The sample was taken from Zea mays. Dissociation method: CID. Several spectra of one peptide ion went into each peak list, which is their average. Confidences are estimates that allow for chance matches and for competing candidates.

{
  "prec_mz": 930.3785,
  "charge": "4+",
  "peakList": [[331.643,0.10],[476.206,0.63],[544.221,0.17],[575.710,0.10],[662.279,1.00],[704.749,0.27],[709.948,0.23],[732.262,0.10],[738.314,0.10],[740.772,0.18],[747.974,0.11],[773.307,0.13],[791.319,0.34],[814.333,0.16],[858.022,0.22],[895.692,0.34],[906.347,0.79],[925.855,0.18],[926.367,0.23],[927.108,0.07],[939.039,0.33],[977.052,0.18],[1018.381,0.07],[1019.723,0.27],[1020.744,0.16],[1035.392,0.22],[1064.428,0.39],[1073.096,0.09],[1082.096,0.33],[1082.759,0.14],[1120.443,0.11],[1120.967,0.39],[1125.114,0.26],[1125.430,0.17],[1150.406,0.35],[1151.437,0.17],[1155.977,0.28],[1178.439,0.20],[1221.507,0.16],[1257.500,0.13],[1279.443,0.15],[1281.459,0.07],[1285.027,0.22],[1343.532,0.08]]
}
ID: SVNDQSSLSPAHDSHGDYNDIAEEDEDEWEDGR, probability 90%
Modified residues: none
Cleavages seen: 10 of 32
Marked peaks:
331.64: y5++
476.21: y4
544.22: b5
575.71: y9++
662.28: y5
704.75: y11++
773.31: y6-H2O
791.32: y6
814.33: b8-NH3
906.35: y7
925.86: precursor-H2O++++
1019.72: b28+++
1035.39: y8
1120.44: b21++
1150.41: y9
1155.98: b22++
1279.44: y10
1285.03: b24++